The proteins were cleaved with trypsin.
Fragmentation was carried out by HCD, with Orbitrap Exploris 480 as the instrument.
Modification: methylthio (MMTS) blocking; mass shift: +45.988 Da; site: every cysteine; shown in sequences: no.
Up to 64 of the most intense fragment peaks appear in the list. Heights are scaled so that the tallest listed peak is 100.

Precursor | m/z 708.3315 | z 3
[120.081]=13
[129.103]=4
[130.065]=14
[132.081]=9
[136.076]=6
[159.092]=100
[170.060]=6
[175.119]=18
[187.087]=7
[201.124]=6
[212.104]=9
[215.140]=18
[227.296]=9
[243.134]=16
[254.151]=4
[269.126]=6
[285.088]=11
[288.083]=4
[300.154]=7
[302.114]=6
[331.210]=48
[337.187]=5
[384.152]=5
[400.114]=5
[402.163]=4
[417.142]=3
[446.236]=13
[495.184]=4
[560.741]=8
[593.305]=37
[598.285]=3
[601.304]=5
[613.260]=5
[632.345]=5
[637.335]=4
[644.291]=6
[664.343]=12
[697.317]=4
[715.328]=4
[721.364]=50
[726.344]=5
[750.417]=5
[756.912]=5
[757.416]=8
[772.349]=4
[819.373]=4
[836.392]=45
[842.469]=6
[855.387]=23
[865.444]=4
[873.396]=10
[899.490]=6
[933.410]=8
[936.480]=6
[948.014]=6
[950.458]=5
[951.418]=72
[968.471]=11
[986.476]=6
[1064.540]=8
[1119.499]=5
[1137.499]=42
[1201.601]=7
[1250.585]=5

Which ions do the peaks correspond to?
| m/z | ion |
|---|---|
| 120.081 | imm F |
| 159.092 | imm W |
| 175.119 | y(1) |
| 215.140 | a(2) |
| 243.134 | b(2) |
| 288.083 | internal DDG |
| 300.154 | b(3) |
| 302.114 | internal WD |
| 331.210 | y(3) |
| 417.142 | internal WDD |
| 446.236 | y(4) |
| 560.741 | y(10)-NH3++ |
| 593.305 | y(5) |
| 644.291 | b(7) |
| 664.343 | y(6) |
| 697.317 | b(8)-H2O |
| 715.328 | b(8) |
| 721.364 | y(7) |
| 772.349 | b(9) |
| 819.373 | y(8)-NH3 |
| 836.392 | y(8) |
| 855.387 | b(10)-H2O |
| 873.396 | b(10) |
| 933.410 | y(9)-H2O |
| 951.418 | y(9) |
| 968.471 | b(11)-H2O |
| 986.476 | b(11) |
| 1137.499 | y(10) |
| 1250.585 | y(11) |

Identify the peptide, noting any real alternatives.
LEGAGSEAGTLWDDGAFDGVR (prob. 90%)

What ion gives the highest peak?
At m/z 159.092: imm W, corresponding to the immonium ion of tryptophan.

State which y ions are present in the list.
y1, y3, y4, y5, y6, y7, y8, y9, y10 and y11.

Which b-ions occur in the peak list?
b2, b3, b7, b8, b9, b10 and b11.